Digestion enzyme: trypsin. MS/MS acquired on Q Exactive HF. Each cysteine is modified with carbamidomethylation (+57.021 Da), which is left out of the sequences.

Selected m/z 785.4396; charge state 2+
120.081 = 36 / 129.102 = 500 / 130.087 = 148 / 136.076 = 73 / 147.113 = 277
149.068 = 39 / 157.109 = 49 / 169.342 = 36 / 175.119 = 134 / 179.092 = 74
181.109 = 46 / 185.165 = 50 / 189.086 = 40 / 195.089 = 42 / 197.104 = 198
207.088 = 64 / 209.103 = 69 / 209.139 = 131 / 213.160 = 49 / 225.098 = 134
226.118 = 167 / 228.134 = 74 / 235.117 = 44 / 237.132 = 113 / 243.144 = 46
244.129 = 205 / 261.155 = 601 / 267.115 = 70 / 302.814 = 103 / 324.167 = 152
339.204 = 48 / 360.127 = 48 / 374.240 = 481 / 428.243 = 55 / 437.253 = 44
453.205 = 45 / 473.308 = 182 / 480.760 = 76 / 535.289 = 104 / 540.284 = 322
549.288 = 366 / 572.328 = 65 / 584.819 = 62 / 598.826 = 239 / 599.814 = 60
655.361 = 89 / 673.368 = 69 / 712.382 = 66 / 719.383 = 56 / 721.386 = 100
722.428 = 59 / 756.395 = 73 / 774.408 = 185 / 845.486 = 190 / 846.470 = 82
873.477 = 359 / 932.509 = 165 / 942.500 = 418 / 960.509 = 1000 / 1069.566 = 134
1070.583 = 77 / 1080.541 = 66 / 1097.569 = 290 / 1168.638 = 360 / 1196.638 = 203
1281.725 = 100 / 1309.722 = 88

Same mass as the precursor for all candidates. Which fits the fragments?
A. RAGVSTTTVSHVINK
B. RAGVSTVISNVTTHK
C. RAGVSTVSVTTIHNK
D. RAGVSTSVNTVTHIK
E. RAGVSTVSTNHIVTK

The answer is A.

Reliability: 99%
Labelled peaks: y1-H2O (129.102) | y1-NH3 (130.087) | y1 (147.113) | int VI-CO (185.165) | int ST (189.086) | int SH-CO (197.104) | int SH-H2O (207.088) | int HV-CO (209.139) | int VI (213.160) | int SH (225.098) | int IN (228.134) | int HV (237.132) | y2-H2O (243.144) | y2-NH3 (244.129) | y2 (261.155) | int VSH (324.167) | y3 (374.240) | int SHVI (437.253) | y4 (473.308) | b10^2 (480.760) | b11-H2O^2 (540.284) | b11^2 (549.288) | y11-H2O^2 (584.819) | b12^2 (598.826) | b13^2 (655.361) | b7 (673.368) | b14^2 (712.382) | b8-H2O (756.395) | b8 (774.408) | a9 (845.486) | b9 (873.477) | a10 (932.509) | b10-H2O (942.500) | b10 (960.509) | b11-NH3 (1080.541) | b11 (1097.569) | y11-H2O (1168.638) | b12 (1196.638) | a13 (1281.725) | b13 (1309.722)